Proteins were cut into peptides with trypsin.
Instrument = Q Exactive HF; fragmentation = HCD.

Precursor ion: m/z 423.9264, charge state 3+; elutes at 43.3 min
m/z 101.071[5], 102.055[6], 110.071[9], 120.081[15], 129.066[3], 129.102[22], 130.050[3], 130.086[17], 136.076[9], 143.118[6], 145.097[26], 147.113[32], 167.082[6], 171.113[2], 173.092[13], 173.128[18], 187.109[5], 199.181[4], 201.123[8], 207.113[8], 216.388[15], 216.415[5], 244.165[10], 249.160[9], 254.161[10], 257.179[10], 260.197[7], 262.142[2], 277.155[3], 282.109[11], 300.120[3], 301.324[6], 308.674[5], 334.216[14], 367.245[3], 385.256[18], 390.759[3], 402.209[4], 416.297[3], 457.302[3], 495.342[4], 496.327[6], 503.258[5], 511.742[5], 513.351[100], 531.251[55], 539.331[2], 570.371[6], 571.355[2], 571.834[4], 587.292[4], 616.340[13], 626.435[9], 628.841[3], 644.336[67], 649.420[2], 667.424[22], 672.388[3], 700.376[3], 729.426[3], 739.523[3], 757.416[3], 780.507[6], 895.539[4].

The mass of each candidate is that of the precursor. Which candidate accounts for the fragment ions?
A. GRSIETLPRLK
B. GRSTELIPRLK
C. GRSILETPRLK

GRSTELIPRLK, labeled B. Count the b and y ions that match: 8 for A, 11 for B and 6 for C.

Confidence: almost certain
Fragment matches: y1 at 147.113, y2 at 260.197, y3 at 416.297, y4 at 513.351, y4++ at 257.179, y5 at 626.435, y6 at 739.523, b4 at 402.209, b5 at 531.251, b6 at 644.336, b7 at 757.416, y1-H2O at 129.102, y1-NH3 at 130.086, y4-H2O at 495.342, y4-NH3 at 496.327, a5 at 503.258, a6 at 616.340, a7 at 729.426, PR internal at 254.161, IPR internal at 367.245, imm E at 102.055